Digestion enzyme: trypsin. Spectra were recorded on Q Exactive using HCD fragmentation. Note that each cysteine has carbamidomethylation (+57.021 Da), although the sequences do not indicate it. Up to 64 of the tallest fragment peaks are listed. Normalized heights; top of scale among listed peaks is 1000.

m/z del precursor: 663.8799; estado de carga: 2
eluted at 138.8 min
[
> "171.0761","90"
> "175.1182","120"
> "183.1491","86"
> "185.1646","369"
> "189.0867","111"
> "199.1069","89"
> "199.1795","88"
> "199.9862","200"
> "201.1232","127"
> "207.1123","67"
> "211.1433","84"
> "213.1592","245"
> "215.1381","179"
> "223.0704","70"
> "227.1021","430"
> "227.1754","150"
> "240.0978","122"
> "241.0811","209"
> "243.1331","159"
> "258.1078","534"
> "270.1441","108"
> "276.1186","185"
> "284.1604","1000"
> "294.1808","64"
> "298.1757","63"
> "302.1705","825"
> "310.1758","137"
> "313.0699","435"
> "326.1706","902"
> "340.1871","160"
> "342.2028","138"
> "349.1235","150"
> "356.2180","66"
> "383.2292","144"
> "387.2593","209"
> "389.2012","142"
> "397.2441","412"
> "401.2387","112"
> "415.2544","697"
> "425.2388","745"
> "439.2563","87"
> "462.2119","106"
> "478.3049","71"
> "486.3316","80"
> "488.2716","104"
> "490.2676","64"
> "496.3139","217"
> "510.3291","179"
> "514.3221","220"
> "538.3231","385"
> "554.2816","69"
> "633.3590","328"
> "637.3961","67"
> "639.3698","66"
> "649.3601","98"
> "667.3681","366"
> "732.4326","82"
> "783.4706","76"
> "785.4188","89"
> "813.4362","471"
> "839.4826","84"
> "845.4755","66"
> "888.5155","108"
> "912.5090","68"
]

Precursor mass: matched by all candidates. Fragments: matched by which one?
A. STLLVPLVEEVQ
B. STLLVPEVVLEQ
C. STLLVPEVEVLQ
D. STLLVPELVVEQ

Candidate B.

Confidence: confident, 99%
Explained peaks:
284.1604  b3-H2O
326.1706  internal-VPE
302.1705  b3
425.2388  internal-VPEV
415.2544  b4
258.1078  y2-H2O
813.4362  y7
397.2441  b4-H2O
538.3231  internal-PEVVL
667.3681  internal-PEVVLE
514.3221  b5
496.3139  b5-H2O
387.2593  a4
276.1186  y2
389.2012  y3
342.2028  internal-VLE
189.0867  b2
488.2716  y4
171.0761  b2-H2O
439.2563  internal-LVPE
839.4826  b8
486.3316  a5
912.5090  y8